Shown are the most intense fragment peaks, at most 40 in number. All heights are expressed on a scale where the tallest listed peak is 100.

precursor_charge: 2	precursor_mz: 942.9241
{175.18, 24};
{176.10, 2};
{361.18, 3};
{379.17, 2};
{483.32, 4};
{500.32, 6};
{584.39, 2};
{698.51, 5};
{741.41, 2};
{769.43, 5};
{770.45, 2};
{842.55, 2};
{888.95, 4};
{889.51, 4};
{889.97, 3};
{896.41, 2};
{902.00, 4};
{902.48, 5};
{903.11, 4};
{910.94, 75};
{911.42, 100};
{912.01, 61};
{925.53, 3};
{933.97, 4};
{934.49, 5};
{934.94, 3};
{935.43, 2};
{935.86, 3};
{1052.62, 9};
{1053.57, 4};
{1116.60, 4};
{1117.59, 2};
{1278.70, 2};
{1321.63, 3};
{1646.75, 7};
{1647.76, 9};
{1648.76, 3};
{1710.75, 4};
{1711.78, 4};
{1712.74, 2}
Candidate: MSC[+57.0215]FSRPSM[+15.9949]SPTPLDR (prob. 90%)
Mods: carbamidomethylation on C3 and oxidation on M9
Calculated mass: 1883.8328 Da
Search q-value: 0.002
Order not fixed by the main ion series: M1-C3, F4-R6, P7-S10, P11-T12, P13-D15
Ion assignments: y1 at 175.18; y4 at 500.32; b6 at 769.43; y6 at 698.51; y4-NH3 at 483.32; y10 at 1116.60; b15 13C at 1711.78; b15 at 1710.75; precursor-H2O++ at 933.97; a8 at 925.53; b3-H2O at 361.18; y10 13C at 1117.59; y5-NH3 at 584.39; b3 at 379.17; a6 at 741.41; b6 13C at 770.45

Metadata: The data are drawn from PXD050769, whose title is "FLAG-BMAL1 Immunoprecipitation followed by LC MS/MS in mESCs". The analysed material came from Mus musculus. Peptides were generated by digestion with trypsin. Instrument: LTQ Orbitrap (fragmentation by HCD). Fragment tolerance: 0.5 m/z.